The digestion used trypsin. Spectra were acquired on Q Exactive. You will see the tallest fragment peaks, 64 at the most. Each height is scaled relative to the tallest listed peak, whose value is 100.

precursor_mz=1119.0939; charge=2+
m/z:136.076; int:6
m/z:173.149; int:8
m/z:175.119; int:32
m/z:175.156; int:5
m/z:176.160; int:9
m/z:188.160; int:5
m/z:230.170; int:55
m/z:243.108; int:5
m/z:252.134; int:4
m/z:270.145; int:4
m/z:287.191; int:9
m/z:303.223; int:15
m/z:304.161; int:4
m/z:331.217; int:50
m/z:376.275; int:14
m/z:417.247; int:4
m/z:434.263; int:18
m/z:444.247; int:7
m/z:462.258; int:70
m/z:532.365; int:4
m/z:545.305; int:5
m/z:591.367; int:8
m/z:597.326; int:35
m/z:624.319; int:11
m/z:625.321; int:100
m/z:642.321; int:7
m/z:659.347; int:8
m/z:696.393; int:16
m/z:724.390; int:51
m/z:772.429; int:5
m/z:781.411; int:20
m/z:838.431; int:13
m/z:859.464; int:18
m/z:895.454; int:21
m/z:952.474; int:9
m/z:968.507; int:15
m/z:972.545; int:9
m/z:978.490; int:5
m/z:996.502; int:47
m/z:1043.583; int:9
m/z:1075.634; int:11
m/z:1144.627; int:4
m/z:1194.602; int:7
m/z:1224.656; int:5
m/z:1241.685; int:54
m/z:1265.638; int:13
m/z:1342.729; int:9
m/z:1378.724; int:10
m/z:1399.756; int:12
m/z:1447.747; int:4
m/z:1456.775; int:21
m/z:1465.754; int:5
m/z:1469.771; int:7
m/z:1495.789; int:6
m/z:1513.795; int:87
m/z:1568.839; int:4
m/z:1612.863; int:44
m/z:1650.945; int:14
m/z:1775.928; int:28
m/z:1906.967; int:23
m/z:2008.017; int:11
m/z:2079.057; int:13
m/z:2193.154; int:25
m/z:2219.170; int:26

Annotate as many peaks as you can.
175.119 y(1) +R; 304.161 y(2) +E; 417.247 y(3) +L; 545.305 y(4) +Q; 659.347 y(5) +N; 772.429 y(6) +I; 859.464 y(7) +S; 972.545 y(8) +L; 1043.583 y(9) +A; 1144.627 y(10) +T; 1241.685 y(11) +P; 1342.729 y(12) +T; 1399.756 y(13) +G; 1456.775 y(14) +G; 1513.795 y(15) +G; 1612.863 y(16) +V; 1775.928 y(17) +Y; 1906.967 y(18) +M; 331.217 b(1) +[+229.1629]-T; 462.258 b(2) +M; 625.321 b(3) +Y; 724.390 b(4) +V; 781.411 b(5) +G; 838.431 b(6) +G; 895.454 b(7) +G; 996.502 b(8) +T; 1194.602 b(10) +PT; 1265.638 b(11) +A; 1378.724 b(12) +L; 1465.754 b(13) +S; 642.321 y(5)-NH3; 1224.656 y(11)-NH3; 1495.789 y(15)-H2O; 444.247 b(2)-H2O; 978.490 b(8)-H2O; 1447.747 b(13)-H2O; 303.223 a(1); 434.263 a(2); 597.326 a(3); 696.393 a(4); 968.507 a(8); 243.108 internal NQ; 252.134 internal PTA-H2O; 270.145 internal PTA; 136.076 imm Y; 230.170 tag ion

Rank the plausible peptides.
[+229.1629]-TMYVGGGTPTALSINQLER
Est. probability: 99%
Alternative assignments: nothing close

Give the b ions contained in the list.
b1, b2, b3, b4, b5, b6, b7, b8, b10, b11, b12 and b13.

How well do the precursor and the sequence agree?
Computed m/z 1119.0935, giving +0.4 ppm error.

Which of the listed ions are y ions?
y1, y2, y3, y4, y5, y6, y7, y8, y9, y10, y11, y12, y13, y14, y15, y16, y17 and y18.

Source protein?
Heme chaperone HemW (G0Y31_06995, A0A6G4N4X9), residues 53 to 71; the same sequence is also encoded elsewhere (other genes: 8).